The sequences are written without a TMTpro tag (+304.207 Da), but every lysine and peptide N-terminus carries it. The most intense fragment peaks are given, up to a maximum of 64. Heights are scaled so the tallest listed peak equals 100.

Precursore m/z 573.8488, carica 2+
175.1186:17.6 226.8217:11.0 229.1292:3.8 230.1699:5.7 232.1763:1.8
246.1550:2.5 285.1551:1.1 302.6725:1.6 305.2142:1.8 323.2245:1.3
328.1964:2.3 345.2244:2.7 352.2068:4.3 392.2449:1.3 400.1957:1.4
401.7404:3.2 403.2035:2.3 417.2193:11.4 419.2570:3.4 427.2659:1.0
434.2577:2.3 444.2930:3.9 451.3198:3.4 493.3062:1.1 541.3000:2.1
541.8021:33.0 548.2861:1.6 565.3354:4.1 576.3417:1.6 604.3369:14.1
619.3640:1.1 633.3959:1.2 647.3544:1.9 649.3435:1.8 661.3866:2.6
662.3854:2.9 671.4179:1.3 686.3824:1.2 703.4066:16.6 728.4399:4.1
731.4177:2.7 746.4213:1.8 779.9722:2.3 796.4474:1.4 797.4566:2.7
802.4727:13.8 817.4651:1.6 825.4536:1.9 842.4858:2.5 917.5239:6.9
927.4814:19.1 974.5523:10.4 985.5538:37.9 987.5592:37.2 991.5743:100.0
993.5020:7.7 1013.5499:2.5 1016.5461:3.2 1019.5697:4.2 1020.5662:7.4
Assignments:
- 175.1186: y1+
- 246.1550: y2+
- 345.2244: y3+
- 444.2930: y4+
- 671.4179: y6+
- 728.4399: y7+
- 419.2570: b1+
- 604.3369: b3+
- 703.4066: b4+
- 802.4727: b5+
- 229.1292: y2-NH3+
- 328.1964: y3-NH3+
- 427.2659: y4-NH3+
- 686.3824: b4-NH3+
- 576.3417: a3+
- 565.3354: prec-NH3++
- 285.1551: int(GQV)
- 305.2142: tag ion
Candidate peptides:
1. NGQVVVAR (very strong, 99%)
Modifications: only the fixed ones
Explained intensity: 21%
Backbone bonds with an ion: 7 of 7
Measured neutral mass: 1145.683 Da
Order not shown by the fragments: none

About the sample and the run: The protease here was trypsin. Note that the instrument was Orbitrap Fusion Lumos.